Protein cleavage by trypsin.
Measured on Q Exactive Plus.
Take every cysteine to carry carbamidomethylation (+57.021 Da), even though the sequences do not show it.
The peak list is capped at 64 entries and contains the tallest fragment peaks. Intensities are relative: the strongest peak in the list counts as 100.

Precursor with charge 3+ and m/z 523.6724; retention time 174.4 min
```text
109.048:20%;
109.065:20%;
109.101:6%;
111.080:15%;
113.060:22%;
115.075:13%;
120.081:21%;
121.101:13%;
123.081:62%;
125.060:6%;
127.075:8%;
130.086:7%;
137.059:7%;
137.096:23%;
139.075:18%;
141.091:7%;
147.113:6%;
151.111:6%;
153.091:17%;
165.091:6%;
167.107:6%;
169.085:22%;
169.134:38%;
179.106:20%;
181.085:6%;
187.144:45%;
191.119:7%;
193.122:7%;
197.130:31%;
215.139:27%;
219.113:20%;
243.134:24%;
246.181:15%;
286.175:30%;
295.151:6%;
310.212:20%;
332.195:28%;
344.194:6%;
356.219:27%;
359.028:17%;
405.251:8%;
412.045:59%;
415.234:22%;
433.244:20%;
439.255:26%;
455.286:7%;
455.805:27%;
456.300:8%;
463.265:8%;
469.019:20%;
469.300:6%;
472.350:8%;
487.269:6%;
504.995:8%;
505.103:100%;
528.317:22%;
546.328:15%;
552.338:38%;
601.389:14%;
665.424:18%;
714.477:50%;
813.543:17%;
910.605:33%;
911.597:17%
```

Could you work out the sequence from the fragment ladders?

The 3+ precursor ion, m/z 523.6724, has neutral mass 1567.995 Da.

y-ion series, C-terminus onward, starting at 19.018 (water plus a proton):
y1 147.113: +128.095 = K
y2 246.181: +99.068 = V
y4 472.350: +226.169 = a mass that would fit L/I + L/I
y5 601.389: +129.039 = E
y6 714.477: +113.088 = L/I
y7 813.543: +99.066 = V
y8 910.605: +97.062 = P
Between the last y ion and the whole peptide (MH+): 658.40 = an open gap

Start at 1.007 (a proton) and follow the b series from the N-terminus:
b2 215.139: +214.132 = maybe L/I + T; order not shown
b3 286.175: +71.036 = A
b4 433.244: +147.069 = F
b5 546.328: +113.084 = L/I

Joining the ladders at b 546.328 and y 910.605: 113.08 = L/I

The steps fix [214.132 Da]AFLLPVLE[226.169 Da]VK, where a mass stands for residues that they leave open. Read L as L or I.

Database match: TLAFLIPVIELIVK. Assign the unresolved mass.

214.132: TL, 214.132 by calculation
226.169: LI, 226.168 by calculation
The peptide's calculated mass is 1567.995 Da.

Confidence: 99%
Assigned peaks: 120.081 -> Imm-F | 130.086 -> y1-NH3 | 147.113 -> y1 | 187.144 -> a2 | 197.130 -> b2-H2O | 215.139 -> b2 | 246.181 -> y2 | 286.175 -> b3 | 310.212 -> IPV internal | 332.195 -> LAF internal | 356.219 -> IEL internal | 405.251 -> a4 | 415.234 -> b4-H2O | 433.244 -> b4 | 439.255 -> PVIE internal | 455.286 -> VIEL internal | 455.805 -> y8++ | 469.300 -> IELI internal | 472.350 -> y4 | 528.317 -> b5-H2O | 546.328 -> b5 | 552.338 -> PVIEL internal | 601.389 -> y5 | 665.424 -> PVIELI internal | 714.477 -> y6 | 813.543 -> y7 | 910.605 -> y8